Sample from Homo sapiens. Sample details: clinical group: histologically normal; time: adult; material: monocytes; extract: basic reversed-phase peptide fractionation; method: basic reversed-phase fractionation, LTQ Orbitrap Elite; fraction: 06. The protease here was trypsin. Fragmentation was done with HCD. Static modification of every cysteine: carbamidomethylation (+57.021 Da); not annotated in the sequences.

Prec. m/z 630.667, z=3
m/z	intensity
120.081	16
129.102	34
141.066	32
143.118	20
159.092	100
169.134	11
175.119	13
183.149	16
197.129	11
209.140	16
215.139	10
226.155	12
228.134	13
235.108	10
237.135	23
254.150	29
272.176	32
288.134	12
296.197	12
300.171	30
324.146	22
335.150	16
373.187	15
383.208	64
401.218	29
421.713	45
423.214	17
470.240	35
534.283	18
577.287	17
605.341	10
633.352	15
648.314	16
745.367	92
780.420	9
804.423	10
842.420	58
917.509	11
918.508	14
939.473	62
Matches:
* [Carbamyl]-PLWHVFKPPPALECR (60%)
* PLWHVFK[Carbamyl]PPPALECR (40%)
Same sequence; the site is what is uncertain.
Organism: Homo sapiens
What each peak is under the best match: 120.081 immonium F, 141.066 b1, 159.092 immonium W, 175.119 y1, 209.140 int HV-28, 226.155 a2, 237.135 int HV, 254.150 b2, 272.176 int LW-28, 300.171 int LW, 324.146 int WH, 335.150 y2, 373.187 y6^2+, 421.713 y7^2+, 423.214 int WHV, 470.240 y8^2+, 534.283 y9^2+, 577.287 b4, 648.314 y5, 745.367 y6, 842.420 y7, 939.473 y8